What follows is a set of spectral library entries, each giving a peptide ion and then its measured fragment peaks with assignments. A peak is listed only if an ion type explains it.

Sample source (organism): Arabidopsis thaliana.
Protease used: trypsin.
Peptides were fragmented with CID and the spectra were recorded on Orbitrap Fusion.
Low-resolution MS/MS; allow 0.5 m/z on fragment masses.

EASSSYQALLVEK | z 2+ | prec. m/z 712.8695
276.2	20	y(2)
375.4	16	y(3) or b(4)
488.1	49	y(4)
601.4	22	y(5)
672.6	42	y(6)
703.9	100	prec-H2O^2+
800.5	60	y(7)
806.4	17	b(8)-H2O
920.3	19	b(9)-NH3
963.5	28	y(8)
ID confidence: confident, 99%

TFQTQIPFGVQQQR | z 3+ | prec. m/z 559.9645
303.2	3	y(2)
431.3	8	y(3)
480.3	66	y(8)^2+
537.2	14	y(9)^2+
541.2	10	y(4)-H2O
551.4	100	b(10)-H2O^2+
588.4	3	b(5)-H2O
606.4	3	b(5)
701.4	5	b(6)-H2O
715.4	13	y(6)
716.4	7	y(6) isotope
719.5	31	b(6)
959.5	4	y(8)
1020.6	3	b(9)
ID confidence: confident, 99%

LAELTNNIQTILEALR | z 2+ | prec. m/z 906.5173
601.5	100	y(5)
714.5	38	y(6)
815.5	78	y(7)
869.5	56	b(8)
897.7	73	prec-H2O^2+
943.6	97	y(8)
1170.6	37	y(10)
1284.8	44	y(11)
1386.0	59	y(12)
ID confidence: confident, 99%

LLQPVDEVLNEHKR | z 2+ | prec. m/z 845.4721
440.2	9	y(3)
569.5	8	y(4)
668.4	100	y(11)^2+
683.3	17	y(5)
732.7	13	y(12)^2+
789.1	30	y(13)^2+
796.4	9	y(6)
878.5	8	y(7)-NH3
1024.7	23	y(8)
1335.9	58	y(11)
1387.9	11	b(12)
ID confidence: confident, 99%

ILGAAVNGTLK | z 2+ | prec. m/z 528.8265
199.3	10	a(2)
227.2	15	b(2)
284.2	5	b(3)
327.4	5	a(4)
426.3	10	b(5)
497.3	8	a(6)
507.3	12	b(6)-H2O
520.0	18	prec-H2O^2+
631.5	9	y(6)
702.5	25	y(7)
830.6	100	y(9)
831.6	18	y(9) isotope
ID confidence: fairly confident, 95%